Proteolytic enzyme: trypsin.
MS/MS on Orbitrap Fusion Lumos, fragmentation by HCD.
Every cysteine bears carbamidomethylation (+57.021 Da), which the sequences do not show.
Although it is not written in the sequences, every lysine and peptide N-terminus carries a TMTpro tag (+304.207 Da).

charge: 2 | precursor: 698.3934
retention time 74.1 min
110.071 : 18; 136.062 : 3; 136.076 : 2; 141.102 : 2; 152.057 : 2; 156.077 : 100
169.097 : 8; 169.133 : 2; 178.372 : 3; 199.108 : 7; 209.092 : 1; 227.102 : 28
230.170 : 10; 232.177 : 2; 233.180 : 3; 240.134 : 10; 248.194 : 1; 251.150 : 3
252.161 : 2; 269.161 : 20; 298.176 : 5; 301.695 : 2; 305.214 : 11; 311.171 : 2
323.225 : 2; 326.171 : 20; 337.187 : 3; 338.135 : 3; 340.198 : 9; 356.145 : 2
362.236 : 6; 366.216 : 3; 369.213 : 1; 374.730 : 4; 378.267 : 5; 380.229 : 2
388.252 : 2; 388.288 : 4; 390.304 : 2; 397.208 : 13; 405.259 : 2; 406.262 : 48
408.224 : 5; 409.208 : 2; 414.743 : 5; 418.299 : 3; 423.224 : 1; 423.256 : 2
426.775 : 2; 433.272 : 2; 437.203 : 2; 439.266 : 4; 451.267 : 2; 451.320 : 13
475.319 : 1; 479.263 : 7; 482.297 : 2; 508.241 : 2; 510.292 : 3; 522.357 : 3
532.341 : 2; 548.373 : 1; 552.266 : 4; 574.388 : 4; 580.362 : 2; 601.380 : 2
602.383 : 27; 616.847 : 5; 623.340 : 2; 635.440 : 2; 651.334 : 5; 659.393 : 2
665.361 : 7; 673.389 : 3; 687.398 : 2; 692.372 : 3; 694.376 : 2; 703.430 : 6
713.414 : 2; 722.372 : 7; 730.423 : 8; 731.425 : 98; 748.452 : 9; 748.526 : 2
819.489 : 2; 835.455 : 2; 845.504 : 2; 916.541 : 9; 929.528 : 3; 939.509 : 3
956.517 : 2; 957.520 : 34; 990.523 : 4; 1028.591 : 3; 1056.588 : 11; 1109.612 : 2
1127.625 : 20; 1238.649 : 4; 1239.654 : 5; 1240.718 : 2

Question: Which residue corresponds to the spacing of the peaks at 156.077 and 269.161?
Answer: The residue matching the gap of 113.084 is leucine or isoleucine (L/I), residue mass 113.084.

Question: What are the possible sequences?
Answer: TPVEPEVAIH
Conf.: 0.99

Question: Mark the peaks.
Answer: imm H at 110.07, y(1) at 156.08, internal EP-CO at 199.11, internal EP-H2O at 209.09, internal EP at 227.10, y(2)-H2O at 251.15, y(2) at 269.16, intact tag at 305.21, internal PVE at 326.17, internal EPE-H2O at 338.14, y(3) at 340.20, internal EPE at 356.15, a(1) at 378.27, internal PEVA at 397.21, b(1) at 406.26, internal PVEP at 423.22, y(4) at 439.27, a(2) at 475.32, internal PEVAI at 510.29, internal PVEPE at 552.27, a(3) at 574.39, b(3) at 602.38, internal PVEPEV at 651.33, y(6) at 665.36, a(4) at 703.43, b(4)-H2O at 713.41, b(4) at 731.43, a(6) at 929.53, b(6)-H2O at 939.51, b(6) at 957.52, y(9) at 990.52, a(7) at 1028.59, b(7) at 1056.59, b(8)-H2O at 1109.61, b(8) at 1127.63, b(9) at 1240.72

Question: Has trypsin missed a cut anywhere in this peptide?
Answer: The peptide contains none.

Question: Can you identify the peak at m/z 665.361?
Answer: It is y(6) at m/z 665.361: the last 6 residues (PEVAIH), charge 1+.

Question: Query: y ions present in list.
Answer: y1, y2, y3, y4, y6 and y9.